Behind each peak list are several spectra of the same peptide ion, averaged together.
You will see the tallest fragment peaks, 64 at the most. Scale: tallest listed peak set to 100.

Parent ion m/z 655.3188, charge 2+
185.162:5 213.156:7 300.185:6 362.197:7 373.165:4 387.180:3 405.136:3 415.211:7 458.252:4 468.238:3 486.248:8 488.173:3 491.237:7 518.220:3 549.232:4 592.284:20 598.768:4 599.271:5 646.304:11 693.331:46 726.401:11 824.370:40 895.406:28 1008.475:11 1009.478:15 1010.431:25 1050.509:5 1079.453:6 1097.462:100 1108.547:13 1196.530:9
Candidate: LVSDAMTTEGSAK (99%)
Matched intensity: 85%
Backbone bonds with an ion: 9 of 12
Stretches of unproven order: G10-K13
Interpreted peaks: 185.162 -> a2 | 213.156 -> b2 | 300.185 -> b3 | 362.197 -> y4 | 373.165 -> internal-VSDA | 405.136 -> internal-SDAM | 415.211 -> b4 | 458.252 -> a5 | 468.238 -> b5-H2O | 486.248 -> b5 | 491.237 -> y5 | 549.232 -> y11(2+) | 592.284 -> y6 | 598.768 -> y12(2+) | 599.271 -> b6-H2O | 646.304 -> precursor-H2O(2+) | 693.331 -> y7 | 824.370 -> y8 | 895.406 -> y9 | 1010.431 -> y10 | 1079.453 -> y11-H2O | 1097.462 -> y11 | 1196.530 -> y12

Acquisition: The origin of the sample is Zea mays. Fragmentation | CID.